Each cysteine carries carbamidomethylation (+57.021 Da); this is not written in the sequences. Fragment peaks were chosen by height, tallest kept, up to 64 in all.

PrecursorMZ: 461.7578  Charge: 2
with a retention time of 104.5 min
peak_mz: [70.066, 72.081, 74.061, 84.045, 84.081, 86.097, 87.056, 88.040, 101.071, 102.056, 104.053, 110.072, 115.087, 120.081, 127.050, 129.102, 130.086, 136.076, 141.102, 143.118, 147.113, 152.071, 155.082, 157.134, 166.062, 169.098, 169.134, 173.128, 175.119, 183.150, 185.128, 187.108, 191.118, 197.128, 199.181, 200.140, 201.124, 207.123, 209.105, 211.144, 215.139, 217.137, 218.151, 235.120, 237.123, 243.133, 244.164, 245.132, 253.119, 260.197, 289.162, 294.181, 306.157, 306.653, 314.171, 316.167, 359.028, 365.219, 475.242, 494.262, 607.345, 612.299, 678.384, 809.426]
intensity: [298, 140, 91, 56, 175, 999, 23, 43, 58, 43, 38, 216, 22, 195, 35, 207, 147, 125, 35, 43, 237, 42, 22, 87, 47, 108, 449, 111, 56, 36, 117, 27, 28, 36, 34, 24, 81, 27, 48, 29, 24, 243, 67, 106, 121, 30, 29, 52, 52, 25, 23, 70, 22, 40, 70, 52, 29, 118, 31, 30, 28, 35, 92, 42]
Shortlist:
#1 LMALEFAK | very strong
PTMs: none
Formula: C43H71N9O11S
Precursor error: +1.8 ppm
Share of listed intensity explained: 49%
Bonds covered: 7 of 7
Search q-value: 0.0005
From protein: DeHydrogenases, Short chain (dhs-19, Q22392)
Protein's organism: Caenorhabditis elegans
Residues the ladder does not order: none
Identified fragments:
- y1 +K, 147.113
- y2 +A, 218.151
- y3 +F, 365.219
- y4 +E, 494.262
- y5 +L, 607.345
- y6 +A, 678.384
- y7 +M, 809.426
- b2 +LM, 245.132
- b3 +A, 316.167
- y1-H2O, 129.102
- y1-NH3, 130.086
- y2-H2O, 200.140
- y2-NH3, 201.124
- a2, 217.137
- int(ALE), 314.171
- E-H2O immonium, 84.045
- K-NH3 immonium, 84.081
- L/I immonium, 86.097
- E immonium, 102.056
- M immonium, 104.053
- F immonium, 120.081

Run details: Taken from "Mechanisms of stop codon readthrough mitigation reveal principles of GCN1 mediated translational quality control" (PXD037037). Species in the dataset: Caenorhabditis elegans and Homo sapiens. Cleavage enzyme: trypsin. Acquisition details: instrument Q Exactive HF, fragmentation HCD.